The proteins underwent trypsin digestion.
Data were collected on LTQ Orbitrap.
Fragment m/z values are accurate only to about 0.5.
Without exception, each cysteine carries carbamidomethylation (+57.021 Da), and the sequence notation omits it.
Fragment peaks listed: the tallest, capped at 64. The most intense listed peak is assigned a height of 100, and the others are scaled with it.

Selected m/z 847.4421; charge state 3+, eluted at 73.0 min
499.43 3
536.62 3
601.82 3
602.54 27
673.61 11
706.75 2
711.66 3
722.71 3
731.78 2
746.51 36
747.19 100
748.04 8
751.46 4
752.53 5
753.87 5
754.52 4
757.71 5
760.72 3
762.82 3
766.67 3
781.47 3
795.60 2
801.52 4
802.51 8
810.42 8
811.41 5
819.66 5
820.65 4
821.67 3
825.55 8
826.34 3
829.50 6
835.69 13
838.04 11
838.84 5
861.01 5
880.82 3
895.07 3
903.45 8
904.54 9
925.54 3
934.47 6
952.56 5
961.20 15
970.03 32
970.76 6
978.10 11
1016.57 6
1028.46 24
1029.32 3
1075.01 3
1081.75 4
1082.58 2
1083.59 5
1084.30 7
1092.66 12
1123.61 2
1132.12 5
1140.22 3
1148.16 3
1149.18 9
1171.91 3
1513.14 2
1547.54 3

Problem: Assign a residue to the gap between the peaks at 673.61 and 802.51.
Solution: Delta = 128.90; match: glutamate (E) (residue mass 129.04).

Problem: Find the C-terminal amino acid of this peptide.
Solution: Arginine, symbol R.

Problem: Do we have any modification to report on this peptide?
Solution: Yes, the following: a heavy SILAC label on R22.

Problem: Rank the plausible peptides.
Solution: DQLQTFSEEHPVLLTEAPLNPR(+6) (very high)

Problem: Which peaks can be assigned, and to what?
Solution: 602.54 [y5]; 673.61 [y6]; 802.51 [y7]; 810.42 [b14-H2O^2+]; 819.66 [b14^2+]; 903.45 [y8]; 904.54 [y16^2+]; 934.47 [b16^2+]; 961.20 [b17-H2O^2+]; 970.03 [b17^2+]; 978.10 [y17^2+]; 1016.57 [y9]; 1028.46 [y18^2+]; 1092.66 [y19^2+]; 1132.12 [b20^2+]; 1149.18 [y20^2+]

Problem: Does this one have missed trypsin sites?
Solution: Zero.

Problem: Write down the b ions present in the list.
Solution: b14, b16, b17 and b20.